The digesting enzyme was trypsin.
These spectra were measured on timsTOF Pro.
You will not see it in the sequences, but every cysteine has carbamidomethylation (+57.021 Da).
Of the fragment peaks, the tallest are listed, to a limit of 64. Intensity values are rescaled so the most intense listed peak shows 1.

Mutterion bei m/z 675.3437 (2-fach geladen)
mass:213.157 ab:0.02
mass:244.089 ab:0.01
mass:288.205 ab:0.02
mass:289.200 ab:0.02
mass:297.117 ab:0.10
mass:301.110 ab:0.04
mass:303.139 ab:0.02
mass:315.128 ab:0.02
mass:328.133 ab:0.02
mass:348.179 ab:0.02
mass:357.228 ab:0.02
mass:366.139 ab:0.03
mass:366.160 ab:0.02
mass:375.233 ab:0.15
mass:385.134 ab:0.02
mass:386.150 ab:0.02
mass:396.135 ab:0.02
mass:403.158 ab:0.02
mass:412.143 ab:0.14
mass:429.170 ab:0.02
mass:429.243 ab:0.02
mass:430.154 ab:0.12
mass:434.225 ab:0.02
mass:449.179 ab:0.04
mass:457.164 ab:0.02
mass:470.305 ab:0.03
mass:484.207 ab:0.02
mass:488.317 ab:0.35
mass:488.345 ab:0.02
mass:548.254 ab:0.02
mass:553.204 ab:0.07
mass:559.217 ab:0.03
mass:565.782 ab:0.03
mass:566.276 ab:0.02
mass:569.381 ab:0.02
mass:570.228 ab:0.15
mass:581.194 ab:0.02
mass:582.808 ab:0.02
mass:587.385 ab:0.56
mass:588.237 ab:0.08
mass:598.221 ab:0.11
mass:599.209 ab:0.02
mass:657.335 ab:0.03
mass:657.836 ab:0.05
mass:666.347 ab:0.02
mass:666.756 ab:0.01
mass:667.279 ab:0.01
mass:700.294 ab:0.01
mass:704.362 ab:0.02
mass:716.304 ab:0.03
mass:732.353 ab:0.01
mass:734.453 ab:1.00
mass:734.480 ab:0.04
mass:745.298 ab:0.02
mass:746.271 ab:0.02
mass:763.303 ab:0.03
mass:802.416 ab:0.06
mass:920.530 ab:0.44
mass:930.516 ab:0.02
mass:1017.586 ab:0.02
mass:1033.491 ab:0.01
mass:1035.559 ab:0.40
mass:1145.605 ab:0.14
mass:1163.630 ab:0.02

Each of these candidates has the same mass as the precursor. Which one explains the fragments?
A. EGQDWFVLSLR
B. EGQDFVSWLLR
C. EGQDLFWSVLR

The answer is EGQDWFVLSLR, option A. Totals of matched b and y ions: 10 for A, 6 for B and 6 for C.

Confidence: secure, 99%
Fragment matches: 213.157 internal VL, 288.205 y2, 297.117 b3-H2O, 301.110 internal GQD, 315.128 b3, 375.233 y3, 412.143 b4-H2O, 430.154 b4, 449.179 internal DWF, 470.305 y4-H2O, 488.317 y4, 587.385 y5, 598.221 b5-H2O, 599.209 b5-NH3, 734.453 y6, 746.271 b6-NH3, 763.303 b6, 920.530 y7, 1035.559 y8, 1145.605 y9-H2O